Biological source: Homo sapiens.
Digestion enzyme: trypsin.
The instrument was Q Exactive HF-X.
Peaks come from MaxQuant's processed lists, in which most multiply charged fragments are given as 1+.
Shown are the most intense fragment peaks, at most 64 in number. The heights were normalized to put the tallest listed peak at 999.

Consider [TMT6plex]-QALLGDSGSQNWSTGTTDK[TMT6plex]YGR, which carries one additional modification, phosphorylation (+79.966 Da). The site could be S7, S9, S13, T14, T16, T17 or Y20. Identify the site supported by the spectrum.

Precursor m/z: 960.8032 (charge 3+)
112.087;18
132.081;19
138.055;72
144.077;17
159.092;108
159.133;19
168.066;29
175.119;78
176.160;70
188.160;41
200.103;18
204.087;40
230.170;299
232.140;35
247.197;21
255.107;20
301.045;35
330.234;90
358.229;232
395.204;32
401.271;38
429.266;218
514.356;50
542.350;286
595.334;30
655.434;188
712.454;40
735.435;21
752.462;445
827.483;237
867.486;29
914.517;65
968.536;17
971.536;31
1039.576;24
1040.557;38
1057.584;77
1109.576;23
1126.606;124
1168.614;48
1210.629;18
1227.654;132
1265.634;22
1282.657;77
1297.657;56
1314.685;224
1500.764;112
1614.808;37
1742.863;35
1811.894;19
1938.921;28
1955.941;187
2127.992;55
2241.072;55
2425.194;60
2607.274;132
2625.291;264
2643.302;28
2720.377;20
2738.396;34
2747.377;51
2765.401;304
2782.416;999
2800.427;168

The answer is S9, corresponding to [TMT6plex]-QALLGDSGS[Phospho]QNWSTGTTDK[TMT6plex]YGR. The evidence from b7 at 914.517 and b8 at 971.536 fits S9 and not S7. The modification must be on S9, not on S13, to fit y10 at 1314.685, y11 at 1500.764 and y12 at 1614.808. On the basis of y9 at 1227.654, y10 at 1314.685 and y11 at 1500.764, the site that fits is S9, not T14.

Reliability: secure
Identified fragments: 112.087 imm. R-NH3, 159.092 imm. W, 175.119 y1, 230.170 intact tag, 232.140 y2, 330.234 a1, 358.229 b1, 395.204 y3, 401.271 a2, 429.266 b2, 514.356 a3, 542.350 b3, 655.434 b4, 712.454 b5, 735.435 y4-NH3, 752.462 y4, 827.483 b6, 867.486 y5, 914.517 b7, 968.536 y6, 971.536 b8, 1040.557 b9-H3PO4, 1109.576 y8-NH3, 1126.606 y8, 1168.614 b10-H3PO4, 1210.629 y9-NH3, 1227.654 y9, 1282.657 b11-H3PO4, 1297.657 y10-NH3, 1314.685 y10, 1500.764 y11, 1614.808 y12, 1742.863 y13, 1811.894 y14-H3PO4, 1955.941 y16-H3PO4, 2127.992 y18-H3PO4, 2241.072 y19-H3PO4, 2425.194 y21-H3PO4